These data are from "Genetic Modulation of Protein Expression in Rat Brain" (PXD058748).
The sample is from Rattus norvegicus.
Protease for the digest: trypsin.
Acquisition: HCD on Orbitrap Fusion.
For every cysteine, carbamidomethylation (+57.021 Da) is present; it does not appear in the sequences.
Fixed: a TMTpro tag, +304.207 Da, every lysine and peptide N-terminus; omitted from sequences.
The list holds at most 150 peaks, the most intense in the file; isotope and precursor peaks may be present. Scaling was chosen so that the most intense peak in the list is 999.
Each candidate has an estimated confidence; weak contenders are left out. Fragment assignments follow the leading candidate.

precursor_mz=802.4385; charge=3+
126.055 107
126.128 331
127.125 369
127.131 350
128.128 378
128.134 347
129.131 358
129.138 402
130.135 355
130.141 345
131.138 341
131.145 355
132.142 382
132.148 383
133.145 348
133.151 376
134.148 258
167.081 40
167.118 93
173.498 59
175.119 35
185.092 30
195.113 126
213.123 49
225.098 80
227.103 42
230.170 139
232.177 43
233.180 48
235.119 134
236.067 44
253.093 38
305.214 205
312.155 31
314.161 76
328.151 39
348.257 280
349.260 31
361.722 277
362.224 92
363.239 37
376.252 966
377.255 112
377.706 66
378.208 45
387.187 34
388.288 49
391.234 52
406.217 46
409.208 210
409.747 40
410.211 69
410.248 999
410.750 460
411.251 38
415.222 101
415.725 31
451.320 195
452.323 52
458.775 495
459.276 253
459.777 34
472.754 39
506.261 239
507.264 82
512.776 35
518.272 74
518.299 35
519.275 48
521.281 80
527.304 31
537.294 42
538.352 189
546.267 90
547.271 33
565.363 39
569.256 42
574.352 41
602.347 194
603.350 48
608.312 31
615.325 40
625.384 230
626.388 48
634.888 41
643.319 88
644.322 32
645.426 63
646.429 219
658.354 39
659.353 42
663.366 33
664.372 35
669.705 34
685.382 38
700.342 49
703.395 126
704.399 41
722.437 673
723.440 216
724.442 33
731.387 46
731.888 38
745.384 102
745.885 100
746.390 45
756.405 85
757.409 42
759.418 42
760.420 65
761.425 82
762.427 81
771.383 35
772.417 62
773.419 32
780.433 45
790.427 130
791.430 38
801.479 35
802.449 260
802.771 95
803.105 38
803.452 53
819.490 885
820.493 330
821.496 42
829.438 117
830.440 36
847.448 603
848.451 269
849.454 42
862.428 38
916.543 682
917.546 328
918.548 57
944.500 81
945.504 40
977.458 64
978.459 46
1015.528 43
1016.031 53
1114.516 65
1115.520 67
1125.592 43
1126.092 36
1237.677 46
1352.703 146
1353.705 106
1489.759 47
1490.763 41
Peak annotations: 451.32: y1 +K, 538.35: y2 +S, 625.38: y3 +S, 722.44: y4 +P, 361.72: y4++, 819.49: y5 +P, 410.25: y5++, 916.54: y6 +P, 458.78: y6++, 527.30: y7++ +H, 1015.53: y17++, 376.25: b1 +A, 602.35: b3 +PE, 703.40: b4 +T, 790.43: b5 +S, 847.45: b6 +G, 944.50: b7 +P, 1237.68: b10 +PPV, 1352.70: b11 +D, 1489.76: b12 +H, 745.38: b12++, 518.30: y7-H2O++, 685.38: b4-H2O, 772.42: b5-H2O, 829.44: b6-H2O, 348.26: a1, 574.35: a3, 762.43: a5, 167.08: internal-PS-H2O, 167.12: internal-PP-CO, 185.09: internal-PS, 195.11: internal-PP, 225.10: internal-DH-CO, 227.10: internal-PE, 235.12: internal-HP, 253.09: internal-DH, 312.16: internal-PVD, 328.15: internal-PET, 391.23: internal-PPPV, 409.21: internal-PPVD, 506.26: internal-PPPVD, 546.27: internal-PPVDH, 569.26: internal-PETSGP, 643.32: internal-PPPVDH, 305.21: tag ion, 126.13: reporter, 127.13: reporter, 127.13: reporter, 128.13: reporter, 128.13: reporter, 129.13: reporter, 129.14: reporter, 130.14: reporter, 130.14: reporter, 131.14: reporter, 131.15: reporter, 132.14: reporter, 132.15: reporter, 133.15: reporter, 133.15: reporter, 134.15: reporter, 349.26: a1 isotope, 362.22: y4++ isotope, 377.26: b1 isotope, 410.21: internal-PPVD isotope, 410.75: y5++ isotope, 411.25: y5++ 2nd isotope, 452.32: y1 isotope, 459.28: y6++ isotope, 459.78: y6++ 2nd isotope, 507.26: internal-PPPVD isotope, 547.27: internal-PPVDH isotope, 603.35: b3 isotope, 626.39: y3 isotope, 644.32: internal-PPPVDH isotope, 704.40: b4 isotope, 723.44: y4 isotope, 724.44: y4 2nd isotope, 745.89: b12++ isotope, 746.39: b12++ 2nd isotope, 773.42: b5-H2O isotope, 791.43: b5 isotope, 820.49: y5 isotope, 821.50: y5 2nd isotope, 830.44: b6-H2O isotope, 848.45: b6 isotope, 849.45: b6 2nd isotope, 917.55: y6 isotope, 918.55: y6 2nd isotope, 945.50: b7 isotope, 1016.03: y17++ isotope, 1353.71: b11 isotope, 1490.76: b12 isotope
Proposed peptide: APETSGPPPVDHPPPSSK - very high
Mods: only the fixed ones
Theoretical neutral mass: 2404.2884 Da
Precursor mass error: +2.2 ppm
Intensity explained: 85%
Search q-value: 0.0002
From protein: Steroid receptor RNA activator 1 (Sra1, Q6QGW5)
Protein's organism: Rattus norvegicus
Observed mass: 2404.294 Da
Residues the ladder does not order: P2-E3, P8-V10